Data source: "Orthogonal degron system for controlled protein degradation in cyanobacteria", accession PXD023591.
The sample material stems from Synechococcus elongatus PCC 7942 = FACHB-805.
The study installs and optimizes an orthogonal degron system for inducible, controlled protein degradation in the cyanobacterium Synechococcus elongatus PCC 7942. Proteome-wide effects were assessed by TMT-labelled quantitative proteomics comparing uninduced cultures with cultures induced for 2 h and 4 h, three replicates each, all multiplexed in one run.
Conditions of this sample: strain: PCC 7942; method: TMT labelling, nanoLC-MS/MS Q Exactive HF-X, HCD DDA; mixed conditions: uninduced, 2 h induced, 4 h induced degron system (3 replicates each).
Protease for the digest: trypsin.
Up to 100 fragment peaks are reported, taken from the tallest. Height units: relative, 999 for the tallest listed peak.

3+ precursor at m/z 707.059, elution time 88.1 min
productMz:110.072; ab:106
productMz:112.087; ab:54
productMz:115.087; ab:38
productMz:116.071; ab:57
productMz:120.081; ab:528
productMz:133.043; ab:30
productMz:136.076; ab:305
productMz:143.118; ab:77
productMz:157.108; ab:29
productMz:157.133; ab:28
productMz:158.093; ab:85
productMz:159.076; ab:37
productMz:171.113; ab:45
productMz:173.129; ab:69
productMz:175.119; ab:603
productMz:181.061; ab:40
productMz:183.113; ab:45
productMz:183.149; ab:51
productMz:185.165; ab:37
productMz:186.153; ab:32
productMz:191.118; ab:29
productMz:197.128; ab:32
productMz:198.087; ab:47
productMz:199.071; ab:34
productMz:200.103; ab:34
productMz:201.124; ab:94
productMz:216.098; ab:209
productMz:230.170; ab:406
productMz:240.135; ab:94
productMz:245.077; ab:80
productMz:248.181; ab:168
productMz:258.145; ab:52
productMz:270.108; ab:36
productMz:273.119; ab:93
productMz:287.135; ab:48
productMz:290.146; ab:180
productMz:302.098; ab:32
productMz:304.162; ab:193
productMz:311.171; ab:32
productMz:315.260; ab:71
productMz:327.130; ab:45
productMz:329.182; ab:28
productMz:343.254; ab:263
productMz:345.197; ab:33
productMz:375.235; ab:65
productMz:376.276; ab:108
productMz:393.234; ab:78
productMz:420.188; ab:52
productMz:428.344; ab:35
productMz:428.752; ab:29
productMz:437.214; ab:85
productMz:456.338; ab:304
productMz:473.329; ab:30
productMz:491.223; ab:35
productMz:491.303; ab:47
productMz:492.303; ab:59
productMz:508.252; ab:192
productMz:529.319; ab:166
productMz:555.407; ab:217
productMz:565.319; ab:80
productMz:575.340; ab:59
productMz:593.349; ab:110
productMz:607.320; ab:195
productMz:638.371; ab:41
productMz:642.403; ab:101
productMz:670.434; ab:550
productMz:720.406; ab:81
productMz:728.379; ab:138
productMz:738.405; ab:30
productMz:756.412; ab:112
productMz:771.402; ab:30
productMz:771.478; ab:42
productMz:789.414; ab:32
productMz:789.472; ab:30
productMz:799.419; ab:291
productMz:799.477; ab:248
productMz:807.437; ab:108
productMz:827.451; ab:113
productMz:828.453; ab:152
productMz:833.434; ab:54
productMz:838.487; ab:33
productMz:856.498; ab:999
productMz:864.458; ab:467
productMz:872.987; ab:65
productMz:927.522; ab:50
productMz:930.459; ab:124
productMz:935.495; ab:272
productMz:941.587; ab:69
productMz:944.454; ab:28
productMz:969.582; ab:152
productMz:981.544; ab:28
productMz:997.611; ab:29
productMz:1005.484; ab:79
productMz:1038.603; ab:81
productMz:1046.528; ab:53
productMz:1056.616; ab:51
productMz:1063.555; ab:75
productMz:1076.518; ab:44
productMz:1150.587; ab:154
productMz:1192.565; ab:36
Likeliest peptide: [TMT6plex]-LIVDEGISQAGSLVAFDR 99%
Formula: C91[13C]4H156N23[15N]O30
Explained intensity: 69%
Backbone bonds with an ion: 17 of 17
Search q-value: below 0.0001
Observed mass: 2118.155 Da
Order not fixed by the main ion series: none
Fragment matches:
  175.119 y1
  290.146 y2
  437.214 y3
  508.252 y4
  607.320 y5
  304.162 y5++
  720.406 y6
  807.437 y7
  864.458 y8
  935.495 y9
  1063.555 y10
  1150.587 y11
  343.254 b1
  456.338 b2
  555.407 b3
  670.434 b4
  799.477 b5
  856.498 b6
  969.582 b7
  1056.616 b8
  157.108 y1-H2O
  158.093 y1-NH3
  273.119 y2-NH3
  420.188 y3-NH3
  491.223 y4-NH3
  1046.528 y10-NH3
  838.487 b6-H2O
  1038.603 b8-H2O
  315.260 a1
  428.344 a2
  771.478 a5
  941.587 a7
  143.118 internal GI-CO
  171.113 internal GI
  173.129 internal IS-CO
  183.113 internal IS-H2O
  198.087 internal SQ-H2O
  200.103 internal QA
  201.124 internal IS
  216.098 internal SQ
  240.135 internal GIS-H2O
  245.077 internal DE
  258.145 internal GIS
  287.135 internal SQA
  302.098 internal DEG
  311.171 internal ISQ-H2O
  329.182 internal ISQ
  112.087 Imm-R-NH3
  120.081 Imm-F
  230.170 cleaved tag